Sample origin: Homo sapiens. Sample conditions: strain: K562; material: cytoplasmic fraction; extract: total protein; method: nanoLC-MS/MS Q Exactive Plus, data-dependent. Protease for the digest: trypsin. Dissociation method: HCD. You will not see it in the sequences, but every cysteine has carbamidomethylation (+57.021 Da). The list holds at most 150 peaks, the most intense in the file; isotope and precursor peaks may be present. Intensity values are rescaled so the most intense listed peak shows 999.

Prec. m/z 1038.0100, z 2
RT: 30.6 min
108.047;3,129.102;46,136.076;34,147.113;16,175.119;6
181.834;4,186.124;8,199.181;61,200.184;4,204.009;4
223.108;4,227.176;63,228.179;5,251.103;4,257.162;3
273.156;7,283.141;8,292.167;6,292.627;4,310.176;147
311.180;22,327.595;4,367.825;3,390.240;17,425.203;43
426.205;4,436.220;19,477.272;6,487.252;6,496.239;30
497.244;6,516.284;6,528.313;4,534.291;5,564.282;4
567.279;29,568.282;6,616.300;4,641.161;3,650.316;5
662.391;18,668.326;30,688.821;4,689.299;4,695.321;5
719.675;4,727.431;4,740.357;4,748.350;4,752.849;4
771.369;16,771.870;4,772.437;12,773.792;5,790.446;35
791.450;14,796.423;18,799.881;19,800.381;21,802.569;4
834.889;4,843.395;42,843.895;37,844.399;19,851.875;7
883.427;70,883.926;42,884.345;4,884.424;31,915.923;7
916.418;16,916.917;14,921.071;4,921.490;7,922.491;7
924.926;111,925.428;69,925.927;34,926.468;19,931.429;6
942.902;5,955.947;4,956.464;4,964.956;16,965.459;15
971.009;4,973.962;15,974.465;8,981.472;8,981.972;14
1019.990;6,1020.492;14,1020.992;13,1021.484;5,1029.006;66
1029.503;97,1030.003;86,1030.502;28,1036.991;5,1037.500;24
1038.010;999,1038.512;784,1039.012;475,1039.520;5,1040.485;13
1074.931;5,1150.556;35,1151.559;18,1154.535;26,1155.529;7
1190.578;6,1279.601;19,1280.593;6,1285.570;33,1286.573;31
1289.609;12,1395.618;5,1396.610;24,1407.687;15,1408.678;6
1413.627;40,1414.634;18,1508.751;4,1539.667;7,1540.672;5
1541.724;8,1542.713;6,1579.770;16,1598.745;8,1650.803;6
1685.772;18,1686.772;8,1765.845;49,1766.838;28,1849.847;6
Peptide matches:
#1 LIYSGKQMNDEKTAADYK, probability 99%
Elemental formula: C90H143N23O31S | Mass error: +0.6 ppm | Backbone bonds with an ion: 17 of 17 | Source protein: Ubiquitin-like protein NEDD8 (NEDD8, Q15843) | Species: Homo sapiens | Stretches of unproven order: none
Fragment matches: 147.113 (y1+); 310.176 (y2+); 425.203 (y3+); 496.239 (y4+); 567.279 (y5+); 668.326 (y6+); 796.423 (y7+); 1040.485 (y9+); 1154.535 (y10+); 1285.570 (y11+); 1413.627 (y12+); 1541.724 (y13+); 771.369 (y13++); 1598.745 (y14+); 799.881 (y14++); 1685.772 (y15+); 843.395 (y15++); 924.926 (y16++); 981.472 (y17++); 227.176 (b2+); 390.240 (b3+); 477.272 (b4+); 534.291 (b5+); 662.391 (b6+); 790.446 (b7+); 921.490 (b8+); 1150.556 (b10+); 1279.601 (b11+); 1407.687 (b12+); 1508.751 (b13+); 1579.770 (b14+); 1650.803 (b15+); 1765.845 (b16+); 883.427 (b16++); 964.956 (b17++); 129.102 (y1-H2O+); 292.167 (y2-H2O+); 650.316 (y6-H2O+); 1395.618 (y12-H2O+); 1396.610 (y12-NH3+); 834.889 (y15-NH3++); 915.923 (y16-H2O++); 916.418 (y16-NH3++); 516.284 (b5-H2O+); 772.437 (b7-H2O+); 955.947 (b17-H2O++); 199.181 (a2+); 1029.006 (p-H2O++); 1029.503 (p-NH3++); 1038.010 (p++); 186.124 (int(GK)); 223.108 (int(YS-CO)); 251.103 (int(YS)); 257.162 (int(KQ)); 273.156 (int(SGK)); 436.220 (int(YSGK)); 136.076 (imm Y); 200.184 (a2+ M+1); 228.179 (b2+ M+1); 311.180 (y2+ M+1); 426.205 (y3+ M+1); 497.244 (y4+ M+1); 568.282 (y5+ M+1); 771.870 (y13++ M+1); 791.450 (b7+ M+1); 800.381 (y14++ M+1); 843.895 (y15++ M+1); 844.399 (y15++ M+2); 883.926 (b16++ M+1); 884.424 (b16++ M+2); 916.917 (y16-NH3++ M+1); 922.491 (b8+ M+1); 925.428 (y16++ M+1); 925.927 (y16++ M+2); 965.459 (b17++ M+1); 981.972 (y17++ M+1); 1030.003 (p-NH3++ M+1); 1030.502 (p-NH3++ M+2); 1038.512 (p++ M+1); 1039.012 (p++ M+2); 1039.520 (p++ M+3); 1151.559 (b10+ M+1); 1155.529 (y10+ M+1); 1286.573 (y11+ M+1); 1408.678 (b12+ M+1); 1414.634 (y12+ M+1); 1686.772 (y15+ M+1); 1766.838 (b16+ M+1)